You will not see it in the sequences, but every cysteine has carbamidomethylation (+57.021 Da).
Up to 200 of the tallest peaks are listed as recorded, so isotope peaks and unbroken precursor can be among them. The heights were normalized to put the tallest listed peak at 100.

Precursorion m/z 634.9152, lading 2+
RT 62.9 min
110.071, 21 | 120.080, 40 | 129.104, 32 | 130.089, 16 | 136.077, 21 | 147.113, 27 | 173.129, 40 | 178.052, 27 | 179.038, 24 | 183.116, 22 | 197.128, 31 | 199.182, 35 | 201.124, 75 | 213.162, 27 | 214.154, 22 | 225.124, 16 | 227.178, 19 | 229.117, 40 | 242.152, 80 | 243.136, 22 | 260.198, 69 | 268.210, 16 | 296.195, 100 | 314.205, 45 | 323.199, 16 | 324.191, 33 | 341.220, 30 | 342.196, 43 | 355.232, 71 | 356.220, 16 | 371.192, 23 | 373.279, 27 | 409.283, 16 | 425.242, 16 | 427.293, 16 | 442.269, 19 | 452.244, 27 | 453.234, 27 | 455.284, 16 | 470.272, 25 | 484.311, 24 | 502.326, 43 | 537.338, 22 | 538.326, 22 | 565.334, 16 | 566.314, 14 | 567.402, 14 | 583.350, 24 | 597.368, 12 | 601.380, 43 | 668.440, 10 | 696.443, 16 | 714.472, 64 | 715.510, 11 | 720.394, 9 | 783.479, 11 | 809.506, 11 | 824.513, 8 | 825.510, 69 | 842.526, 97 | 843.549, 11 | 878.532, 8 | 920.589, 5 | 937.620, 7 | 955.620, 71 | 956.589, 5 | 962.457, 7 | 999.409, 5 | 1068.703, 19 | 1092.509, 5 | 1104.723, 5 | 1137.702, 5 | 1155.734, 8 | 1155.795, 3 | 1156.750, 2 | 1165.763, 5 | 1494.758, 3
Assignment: LSLLQLVEILK
Assignment confidence: 99%
Other contenders: none in contention
Modified residues: none; Molecular formula: C60H109N13O16; Error: +3.4 ppm; Share of listed intensity explained: 68%; Backbone bonds with an ion: 10 of 10; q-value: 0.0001; From protein: Myosin IC (MYO1C, A0A5F9DIY4); Taxon: Oryctolagus cuniculus; Precursor neutral mass: 1267.816 Da; Order not shown by the fragments: none
Matched peaks:
129.104,y1-H2O
130.089,y1-NH3
147.113,y1
173.129,a2
183.116,b2-H2O
201.124,b2
213.162,internal LV
214.154,internal LQ-CO
225.124,internal EI-H2O
229.117,internal VE
242.152,internal LQ
243.136,internal EI
260.198,y2
296.195,b3-H2O
314.205,b3
341.220,internal QLV
355.232,internal LLQ
356.220,internal EIL
373.279,y3
409.283,b4-H2O
427.293,b4
442.269,internal SLLQ
455.284,internal LVEI
484.311,y4-H2O
502.326,y4
537.338,b5-H2O
538.326,b5-NH3
601.380,y5
668.440,b6
714.472,y6
824.513,y7-H2O
825.510,y7-NH3
842.526,y7
878.532,b8-H2O
937.620,y8-H2O
955.620,y8
1068.703,y9
1104.723,b10-H2O
1137.702,y10-H2O
1155.734,y10

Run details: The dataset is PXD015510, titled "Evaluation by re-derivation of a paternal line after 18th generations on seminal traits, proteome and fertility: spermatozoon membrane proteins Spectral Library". Source organism: Oryctolagus cuniculus cuniculus. The sample: strain: paternal line R; material: spermatozoa. The protease used was trypsin. For these measurements the instrument was TripleTOF 5600.